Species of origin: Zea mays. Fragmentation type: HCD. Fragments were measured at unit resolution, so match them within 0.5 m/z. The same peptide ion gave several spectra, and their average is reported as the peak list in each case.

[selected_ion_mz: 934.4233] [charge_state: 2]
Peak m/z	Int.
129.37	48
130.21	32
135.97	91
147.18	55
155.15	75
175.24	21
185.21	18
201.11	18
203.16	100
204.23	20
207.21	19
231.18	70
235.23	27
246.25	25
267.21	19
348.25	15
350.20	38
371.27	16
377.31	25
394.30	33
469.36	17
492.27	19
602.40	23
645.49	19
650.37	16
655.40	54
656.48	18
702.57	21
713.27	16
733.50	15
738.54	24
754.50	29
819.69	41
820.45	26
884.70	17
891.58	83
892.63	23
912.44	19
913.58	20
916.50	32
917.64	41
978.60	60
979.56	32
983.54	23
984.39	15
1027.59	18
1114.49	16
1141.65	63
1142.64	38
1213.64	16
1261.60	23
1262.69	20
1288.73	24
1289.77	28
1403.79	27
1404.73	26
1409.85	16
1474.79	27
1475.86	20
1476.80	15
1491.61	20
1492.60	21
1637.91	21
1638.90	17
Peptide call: VMYADFYSHVYDMVK
Assignment confidence: 0.99
Calculated monoisotopic mass: 1866.8321 Da; Share of listed intensity explained: 53%; Cleavages seen: 13 of 14; Residues the ladder does not order: V1-M2
Fragment assignments: y1 147.18, y2 246.25, y3 377.31, y4 492.27, y5 655.40, y6 754.50, y7 891.58, y8 978.60, y9 1141.65, y10 1288.73, y11 1403.79, y11^2 702.57, y12 1474.79, y13 1637.91, y13^2 819.69, b2 231.18, b3 394.30, b9 1114.49, b10 1213.64, b12 1491.61, a2 203.16, y5 M+1 656.48, y7 M+1 892.63, y8 M+1 979.56, y9 M+1 1142.64, y11 M+1 1404.73, y12 M+1 1475.86, b12 M+1 1492.60, y13 M+1 1638.90